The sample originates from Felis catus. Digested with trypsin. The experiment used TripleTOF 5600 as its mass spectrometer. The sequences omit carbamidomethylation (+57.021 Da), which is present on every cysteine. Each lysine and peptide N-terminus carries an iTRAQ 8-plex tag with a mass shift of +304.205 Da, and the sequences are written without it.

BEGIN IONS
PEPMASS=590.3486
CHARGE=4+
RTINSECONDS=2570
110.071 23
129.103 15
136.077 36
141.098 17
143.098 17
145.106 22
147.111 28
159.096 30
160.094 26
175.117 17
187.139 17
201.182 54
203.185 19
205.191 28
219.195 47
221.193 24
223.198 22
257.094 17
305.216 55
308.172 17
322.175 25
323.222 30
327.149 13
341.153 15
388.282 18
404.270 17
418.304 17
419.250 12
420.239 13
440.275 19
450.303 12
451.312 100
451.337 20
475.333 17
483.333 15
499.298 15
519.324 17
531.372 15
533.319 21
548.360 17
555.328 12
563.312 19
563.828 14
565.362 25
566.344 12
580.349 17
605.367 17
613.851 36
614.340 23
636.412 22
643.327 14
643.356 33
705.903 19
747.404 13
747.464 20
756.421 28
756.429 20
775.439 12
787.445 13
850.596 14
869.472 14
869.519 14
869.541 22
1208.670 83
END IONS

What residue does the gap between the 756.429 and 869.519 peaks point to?
A residue mass of 113.084, that of leucine or isoleucine (L/I), matches the observed gap of 113.090.

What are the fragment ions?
[(451.312, "y1"), (565.362, "y2"), (419.250, "b1"), (643.356, "b3"), (322.175, "b3(2+)"), (756.429, "b4"), (869.519, "b5"), (499.298, "b6(2+)"), (563.312, "b7(2+)"), (613.851, "b8(2+)"), (705.903, "b10(2+)"), (1208.670, "b8-H2O"), (110.071, "imm H")]

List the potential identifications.
NSHLLQQTIAALQANK
Certainty: firm

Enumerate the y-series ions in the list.
y1 and y2.

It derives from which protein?
Rho GTPase-activating protein 29 (ARHGAP29, A0ABI7Y1E4), residues 273 to 288.